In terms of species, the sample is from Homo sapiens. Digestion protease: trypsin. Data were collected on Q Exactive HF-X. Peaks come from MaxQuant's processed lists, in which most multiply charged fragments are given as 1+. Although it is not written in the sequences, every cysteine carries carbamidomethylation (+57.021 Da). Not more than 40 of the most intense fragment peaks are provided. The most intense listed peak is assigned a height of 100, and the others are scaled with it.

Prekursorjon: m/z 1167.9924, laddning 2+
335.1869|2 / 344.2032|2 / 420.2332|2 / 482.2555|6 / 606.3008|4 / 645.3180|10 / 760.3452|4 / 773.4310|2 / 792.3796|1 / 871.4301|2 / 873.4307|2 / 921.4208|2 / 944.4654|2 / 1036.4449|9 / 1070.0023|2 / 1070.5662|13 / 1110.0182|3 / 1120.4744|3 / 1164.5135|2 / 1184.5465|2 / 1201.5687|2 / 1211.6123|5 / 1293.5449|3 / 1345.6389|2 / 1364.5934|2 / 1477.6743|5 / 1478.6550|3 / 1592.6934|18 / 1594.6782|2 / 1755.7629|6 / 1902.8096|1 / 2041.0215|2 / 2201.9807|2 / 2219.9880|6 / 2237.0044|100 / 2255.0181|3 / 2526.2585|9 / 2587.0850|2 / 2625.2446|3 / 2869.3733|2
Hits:
1. GR(+6.02)AEGEWEDQEALDYFS(+79.97)DK(+4.03) (confidence 0.99)
Calculated mass: 2333.9723 Da; Error: -0.9 ppm; Intensity explained: 33%; Protein's organism: Homo sapiens; Observed mass: 2333.970 Da; Residues the ladder does not order: G1-E4, G5-E6, S17-K19
Ion assignments: 420.23 -> b4; 606.30 -> b6; 792.38 -> b7; 921.42 -> b8; 1036.44 -> b9; 1164.51 -> b10; 1293.54 -> b11; 1364.59 -> b12; 1477.67 -> b13; 1592.69 -> b14; 1755.76 -> b15; 1902.81 -> b16; 335.19 -> y3-H3PO4; 482.26 -> y4-H3PO4; 645.32 -> y5-H3PO4; 760.35 -> y6-H3PO4; 873.43 -> y7-H3PO4; 944.47 -> y8-H3PO4; 1201.57 -> y10-H3PO4